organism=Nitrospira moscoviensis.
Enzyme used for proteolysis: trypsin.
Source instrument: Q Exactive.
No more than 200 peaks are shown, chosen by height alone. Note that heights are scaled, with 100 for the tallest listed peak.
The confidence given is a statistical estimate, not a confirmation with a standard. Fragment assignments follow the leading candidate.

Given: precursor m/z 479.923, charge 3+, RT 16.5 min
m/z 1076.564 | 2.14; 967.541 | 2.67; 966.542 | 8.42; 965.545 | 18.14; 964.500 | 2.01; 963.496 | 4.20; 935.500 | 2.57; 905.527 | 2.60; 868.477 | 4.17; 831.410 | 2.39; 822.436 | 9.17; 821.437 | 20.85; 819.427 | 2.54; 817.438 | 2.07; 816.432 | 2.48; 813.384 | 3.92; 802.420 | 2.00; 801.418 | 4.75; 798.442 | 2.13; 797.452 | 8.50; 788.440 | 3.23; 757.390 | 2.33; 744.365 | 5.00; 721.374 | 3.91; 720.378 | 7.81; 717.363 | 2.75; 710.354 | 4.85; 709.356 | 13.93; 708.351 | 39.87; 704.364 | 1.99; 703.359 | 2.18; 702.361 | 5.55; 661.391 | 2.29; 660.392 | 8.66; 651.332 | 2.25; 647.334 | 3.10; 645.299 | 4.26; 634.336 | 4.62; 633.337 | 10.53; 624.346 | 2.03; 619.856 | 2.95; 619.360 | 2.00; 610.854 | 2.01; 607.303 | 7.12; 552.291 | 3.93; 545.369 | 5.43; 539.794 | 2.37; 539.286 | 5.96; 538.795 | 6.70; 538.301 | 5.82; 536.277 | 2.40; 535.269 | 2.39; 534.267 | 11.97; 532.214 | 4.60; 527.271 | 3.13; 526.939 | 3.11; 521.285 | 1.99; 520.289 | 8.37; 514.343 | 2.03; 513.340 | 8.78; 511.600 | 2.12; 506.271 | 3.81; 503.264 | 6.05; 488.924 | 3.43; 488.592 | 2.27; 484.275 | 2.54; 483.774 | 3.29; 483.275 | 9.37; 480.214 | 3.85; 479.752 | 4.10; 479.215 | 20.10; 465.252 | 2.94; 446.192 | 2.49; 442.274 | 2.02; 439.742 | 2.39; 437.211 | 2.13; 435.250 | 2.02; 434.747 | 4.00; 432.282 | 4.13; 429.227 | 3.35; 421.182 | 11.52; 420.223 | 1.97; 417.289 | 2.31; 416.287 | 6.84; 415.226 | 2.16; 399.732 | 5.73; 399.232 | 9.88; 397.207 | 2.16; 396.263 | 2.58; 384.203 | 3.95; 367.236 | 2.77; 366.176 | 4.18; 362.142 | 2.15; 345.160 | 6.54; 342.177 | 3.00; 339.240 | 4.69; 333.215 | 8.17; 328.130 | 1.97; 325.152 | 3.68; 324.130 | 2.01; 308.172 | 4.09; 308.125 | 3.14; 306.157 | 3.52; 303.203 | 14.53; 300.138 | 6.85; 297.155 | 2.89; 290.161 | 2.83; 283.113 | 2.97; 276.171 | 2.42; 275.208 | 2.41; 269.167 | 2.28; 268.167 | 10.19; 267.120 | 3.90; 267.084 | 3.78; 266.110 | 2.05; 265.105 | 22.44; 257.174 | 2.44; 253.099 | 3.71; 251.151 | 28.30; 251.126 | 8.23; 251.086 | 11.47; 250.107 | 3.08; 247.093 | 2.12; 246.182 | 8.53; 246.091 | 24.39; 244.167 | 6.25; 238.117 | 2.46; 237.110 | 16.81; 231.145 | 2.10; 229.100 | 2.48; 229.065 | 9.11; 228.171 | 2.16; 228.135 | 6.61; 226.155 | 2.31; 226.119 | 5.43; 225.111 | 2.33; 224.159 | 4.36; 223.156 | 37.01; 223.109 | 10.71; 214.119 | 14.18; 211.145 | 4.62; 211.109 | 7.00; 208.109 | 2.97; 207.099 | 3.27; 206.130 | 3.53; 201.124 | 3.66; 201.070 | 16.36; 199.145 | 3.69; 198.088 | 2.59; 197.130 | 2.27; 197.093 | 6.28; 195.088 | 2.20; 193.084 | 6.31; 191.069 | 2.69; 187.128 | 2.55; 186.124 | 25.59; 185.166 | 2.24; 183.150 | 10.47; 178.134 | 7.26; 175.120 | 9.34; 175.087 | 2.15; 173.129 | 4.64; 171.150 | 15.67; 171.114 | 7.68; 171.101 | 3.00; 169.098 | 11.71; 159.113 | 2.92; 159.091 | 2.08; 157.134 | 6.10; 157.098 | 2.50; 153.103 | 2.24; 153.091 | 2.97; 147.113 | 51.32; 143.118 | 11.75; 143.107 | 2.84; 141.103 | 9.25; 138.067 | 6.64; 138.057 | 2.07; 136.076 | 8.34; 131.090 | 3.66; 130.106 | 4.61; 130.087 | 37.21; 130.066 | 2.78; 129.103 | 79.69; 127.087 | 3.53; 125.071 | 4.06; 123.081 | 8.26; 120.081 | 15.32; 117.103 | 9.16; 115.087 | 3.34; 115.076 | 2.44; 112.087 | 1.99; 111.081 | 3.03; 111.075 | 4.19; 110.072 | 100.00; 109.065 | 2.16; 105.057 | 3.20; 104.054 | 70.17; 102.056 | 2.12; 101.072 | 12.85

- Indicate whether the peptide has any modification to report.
  No, none to report.

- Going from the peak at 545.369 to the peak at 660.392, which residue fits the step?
  gap=115.023; residue=aspartate (D); residue mass=115.027

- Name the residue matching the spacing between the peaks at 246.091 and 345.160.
  The gap equals 99.069 and corresponds to valine (V), which has a residue mass of 99.068.

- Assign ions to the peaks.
  147.11 [y_1], 246.18 [y_2], 333.22 [y_3], 432.28 [y_4], 545.37 [y_5], 660.39 [y_6], 797.45 [y_7], 399.23 [y_7²⁺], 434.75 [y_8²⁺], 965.55 [y_9], 483.28 [y_9²⁺], 246.09 [b_2], 345.16 [b_3], 129.10 [y_1-H2O], 130.09 [y_1-NH3], 228.17 [y_2-H2O], 538.30 [y_10-H2O²⁺], 538.80 [y_10-NH3²⁺], 229.07 [b_2-NH3], 328.13 [b_3-NH3], 297.16 [int(QPA)], 306.16 [int(PAH)], 324.13 [int(AHD)], 342.18 [int(NVQ)], 366.18 [int(HDI)], 421.18 [int(PAHD)], 534.27 [int(PAHDI)], 633.34 [int(PAHDIV)], 101.07 [imm Q], 104.05 [imm M], 110.07 [imm H], 105.06 [imm M isotope], 111.08 [imm H isotope], 130.11 [y_1-H2O isotope], 131.09 [y_1-NH3 isotope], 247.09 [b_2 isotope], 399.73 [y_7²⁺ isotope], 435.25 [y_8²⁺ isotope], 483.77 [y_9²⁺ isotope], 484.28 [y_9²⁺ 2nd isotope], 535.27 [int(PAHDI) isotope], 634.34 [int(PAHDIV) isotope], 661.39 [y_6 isotope], 966.54 [y_9 isotope], 967.54 [y_9 2nd isotope]

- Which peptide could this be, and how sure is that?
  #1 MNVQPAHDIVSVK, 99%
Probable second peptide in the scan: HLGMPFRT, 2+, precursor 479.75. Ions: 251.15 [b_2], 308.17 [b_3], 520.29 [y_4], 651.33 [y_5], 708.35 [y_6], 821.44 [y_7]